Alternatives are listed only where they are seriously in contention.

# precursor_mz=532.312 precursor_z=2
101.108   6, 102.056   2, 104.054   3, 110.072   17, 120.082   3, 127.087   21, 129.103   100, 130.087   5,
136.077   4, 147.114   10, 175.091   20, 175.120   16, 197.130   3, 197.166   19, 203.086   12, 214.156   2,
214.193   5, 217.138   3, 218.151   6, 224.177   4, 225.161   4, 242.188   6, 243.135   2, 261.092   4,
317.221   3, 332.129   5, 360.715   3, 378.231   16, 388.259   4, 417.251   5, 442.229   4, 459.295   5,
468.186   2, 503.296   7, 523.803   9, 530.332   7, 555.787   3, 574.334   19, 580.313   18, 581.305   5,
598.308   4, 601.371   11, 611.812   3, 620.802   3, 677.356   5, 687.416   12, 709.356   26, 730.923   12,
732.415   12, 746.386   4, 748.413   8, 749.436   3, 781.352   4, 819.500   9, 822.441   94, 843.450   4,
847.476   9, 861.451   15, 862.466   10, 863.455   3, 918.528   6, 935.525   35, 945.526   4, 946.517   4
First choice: KILEYLER
Estimated confidence: 0.99
Theoretical neutral mass: 1062.6073 Da
Bonds covered: 6 of 7
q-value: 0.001
Precursor neutral mass: 1062.609 Da
Residues whose order the peaks leave open: L6-E7
Labelled peaks:
175.120,y1
417.251,y3
580.313,y4
709.356,y5
822.441,y6
935.525,y7
242.188,b2
224.177,b2-H2O
225.161,b2-NH3
101.108,a1
214.193,a2
523.803,precursor-NH3++
102.056,Imm-E
136.077,Imm-Y
Looks chimeric with: AMEMAAAAGLK (2+, m/z 532.27): y1 147.114, b2 203.086, y3 317.221, b3 332.129, y4 388.259, y5 459.295, y6 530.332, y7 601.371, y8 732.415, y9 861.451

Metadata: Species: Acididesulfobacillus acetoxydans. Recorded for this sample: strain: DSM 29876; material: cells; medium: anoxic basal medium with glycerol and yeast extract; time: mid-exponential phase; treatment: sulfate as electron acceptor (20 mM sulfate). Enzyme used for proteolysis: trypsin. MS/MS on Orbitrap Exploris 480, fragmentation by HCD.